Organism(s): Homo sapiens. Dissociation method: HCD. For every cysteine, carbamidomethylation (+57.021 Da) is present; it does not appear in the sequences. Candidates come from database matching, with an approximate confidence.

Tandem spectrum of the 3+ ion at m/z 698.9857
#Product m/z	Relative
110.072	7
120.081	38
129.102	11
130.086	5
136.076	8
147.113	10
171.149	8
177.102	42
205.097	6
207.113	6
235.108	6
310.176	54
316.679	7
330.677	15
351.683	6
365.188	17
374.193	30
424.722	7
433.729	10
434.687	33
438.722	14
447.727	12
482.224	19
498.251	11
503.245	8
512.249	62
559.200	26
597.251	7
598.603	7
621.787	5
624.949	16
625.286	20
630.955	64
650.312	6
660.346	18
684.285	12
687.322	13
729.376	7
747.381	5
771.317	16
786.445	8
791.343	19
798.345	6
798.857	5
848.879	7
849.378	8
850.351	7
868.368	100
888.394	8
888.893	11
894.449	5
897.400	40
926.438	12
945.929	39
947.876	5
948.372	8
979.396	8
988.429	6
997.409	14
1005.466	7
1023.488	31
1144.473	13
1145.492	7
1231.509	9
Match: GFPPTLGGHSFEPSSDGDYK
Probability correct: 0.99
Formula: C94H131N23O32
Calculated monoisotopic mass: 2093.9330 Da
Share of listed intensity explained: 61%
Protein: Homeobox protein aristaless-like 3 (ALX3, O95076)
Position in protein: 302-321
Species: Homo sapiens
Interpreted peaks: 110.07 imm H; 120.08 imm F; 129.10 y1-H2O; 130.09 y1-NH3; 136.08 imm Y; 147.11 y1; 177.10 a2; 205.10 b2; 207.11 int(SF-CO); 235.11 int(SF); 310.18 y2; 434.69 y8++; 482.22 y4; 559.20 int(PSSDGD); 597.25 y5; 598.60 y17+++; 630.96 y18+++; 684.29 y6; 771.32 y7; 798.35 y15++; 848.88 y16++; 849.38 y16++ iso1; 850.35 y8-H2O; 868.37 y8; 888.39 y17-H2O++; 888.89 y17-NH3++; 897.40 y17++; 945.93 y18++; 979.40 y9-H2O; 997.41 y9; 1144.47 y10; 1231.51 y11